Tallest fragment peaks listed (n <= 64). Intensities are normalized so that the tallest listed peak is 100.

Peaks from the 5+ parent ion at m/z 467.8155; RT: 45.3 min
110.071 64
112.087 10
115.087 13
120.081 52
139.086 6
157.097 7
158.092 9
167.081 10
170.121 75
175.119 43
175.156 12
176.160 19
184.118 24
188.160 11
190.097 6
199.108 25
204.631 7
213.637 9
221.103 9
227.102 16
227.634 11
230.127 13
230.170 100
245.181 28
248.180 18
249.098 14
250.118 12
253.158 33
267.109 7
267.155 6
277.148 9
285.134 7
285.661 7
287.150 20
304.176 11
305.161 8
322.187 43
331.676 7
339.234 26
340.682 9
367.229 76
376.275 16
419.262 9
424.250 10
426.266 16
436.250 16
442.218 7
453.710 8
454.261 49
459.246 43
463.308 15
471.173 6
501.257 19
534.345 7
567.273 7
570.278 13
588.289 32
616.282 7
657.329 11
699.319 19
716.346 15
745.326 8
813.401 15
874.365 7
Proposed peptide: (tmt)-HSPEEDFRQS(ph)PQEHFR
Posterior probability: 80%
Competing matches: (tmt)-HS(ph)PEEDFRQSPQEHFR (15%)
The peaks do not settle the modification site.
Protein: RNA-binding protein 12B (RBM12B, Q8IXT5) | Location: 709-724 | Organism: Homo sapiens
Interpreted peaks, taking the likeliest candidate:
mz,ion
110.071,immonium H
112.087,immonium R-NH3
120.081,immonium F
158.092,y1-NH3
175.119,y1
184.118,b1²⁺
199.108,int. PE-CO
227.102,int. PE
227.634,b2²⁺
230.127,y3²⁺
230.170,intact tag
249.098,int. EH-H2O
267.109,int. EH
267.155,b3-H2O²⁺
285.134,int. HF
304.176,y2-H2O
305.161,y2-NH3
322.187,y2
331.676,b4-H2O²⁺
339.234,a1
340.682,b4²⁺
367.229,b1
426.266,a2
436.250,b2-H2O
442.218,y3-NH3
453.710,b6-H2O²⁺
454.261,b2
459.246,y3
471.173,int. PEED
570.278,y4-H2O
588.289,y4
657.329,y10-H3PO4²⁺
699.319,y5-NH3
716.346,y5
813.401,y6

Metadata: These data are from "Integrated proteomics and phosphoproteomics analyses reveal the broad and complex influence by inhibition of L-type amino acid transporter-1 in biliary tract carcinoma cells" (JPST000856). Sample from Homo sapiens. Sample conditions: strain: KKU-213; material: biliary tract cancer cells; extract: IMAC phosphopeptide enrichment. Cleavage enzyme: trypsin. The instrument used was Q Exactive.